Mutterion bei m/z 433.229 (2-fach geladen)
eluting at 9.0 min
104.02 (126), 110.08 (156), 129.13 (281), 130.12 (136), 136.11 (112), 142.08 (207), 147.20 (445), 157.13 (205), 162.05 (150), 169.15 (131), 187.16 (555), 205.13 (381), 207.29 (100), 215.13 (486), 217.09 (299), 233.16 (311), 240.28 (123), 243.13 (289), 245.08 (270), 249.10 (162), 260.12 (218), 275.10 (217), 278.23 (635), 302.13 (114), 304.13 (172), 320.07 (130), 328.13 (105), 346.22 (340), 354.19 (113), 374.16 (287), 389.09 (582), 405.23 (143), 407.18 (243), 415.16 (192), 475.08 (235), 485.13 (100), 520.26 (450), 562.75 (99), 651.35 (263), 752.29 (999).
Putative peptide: ITMLEMK
Probability: 0.99
Elemental formula: C37H68N8O11S2
Bonds covered: 6 of 6
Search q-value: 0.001
Precursor neutral mass: 864.443 Da
Fragment ions: imm M (104.02), y(1)-H2O (129.13), y(1) (147.20), a(2) (187.16), b(2) (215.13), y(2)-H2O (260.12), y(2) (278.23), b(3)-H2O (328.13), b(3) (346.22), y(3) (407.18), y(4) (520.26), y(5) (651.35), y(6) (752.29)

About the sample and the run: The protease here was trypsin. Source instrument: Orbitrap Fusion Lumos. Fragments were measured at unit resolution, so match them within 0.5 m/z.